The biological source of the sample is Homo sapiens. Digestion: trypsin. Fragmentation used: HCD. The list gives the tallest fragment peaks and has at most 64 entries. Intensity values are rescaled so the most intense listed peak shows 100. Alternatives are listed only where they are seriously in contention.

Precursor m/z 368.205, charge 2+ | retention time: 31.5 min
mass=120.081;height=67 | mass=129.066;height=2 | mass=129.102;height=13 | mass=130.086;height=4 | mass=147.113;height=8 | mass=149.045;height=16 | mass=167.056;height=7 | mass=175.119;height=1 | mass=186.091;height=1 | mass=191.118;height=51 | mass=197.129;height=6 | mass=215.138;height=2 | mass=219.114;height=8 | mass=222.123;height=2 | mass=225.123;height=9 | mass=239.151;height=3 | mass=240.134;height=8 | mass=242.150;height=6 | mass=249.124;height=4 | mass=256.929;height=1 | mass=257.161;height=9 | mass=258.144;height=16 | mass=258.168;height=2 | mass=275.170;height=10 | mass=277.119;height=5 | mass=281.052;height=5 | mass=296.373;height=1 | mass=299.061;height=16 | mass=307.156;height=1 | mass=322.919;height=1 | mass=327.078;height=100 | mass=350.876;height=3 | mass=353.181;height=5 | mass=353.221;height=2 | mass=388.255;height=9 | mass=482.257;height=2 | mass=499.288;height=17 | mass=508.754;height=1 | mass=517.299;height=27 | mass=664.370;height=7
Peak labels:
147.11 → y1 +K
275.17 → y2 +Q
388.26 → y3 +L
517.30 → y4 +E
664.37 → y5 +F
219.11 → b2 +AF
129.10 → y1-H2O
130.09 → y1-NH3
257.16 → y2-H2O
258.14 → y2-NH3
499.29 → y4-H2O
191.12 → a2
242.15 → internal LQ
249.12 → internal FE-CO
277.12 → internal FE
120.08 → immonium F
Peptide: AFELQK
Confidence: 99%
Close rivals: n/a
Calculated monoisotopic mass: 734.3963 Da | Matched intensity: 57% | Source protein: Flotillin-2 (FLOT2, Q14254) | Protein positions: 218-223 | Order not shown by the fragments: none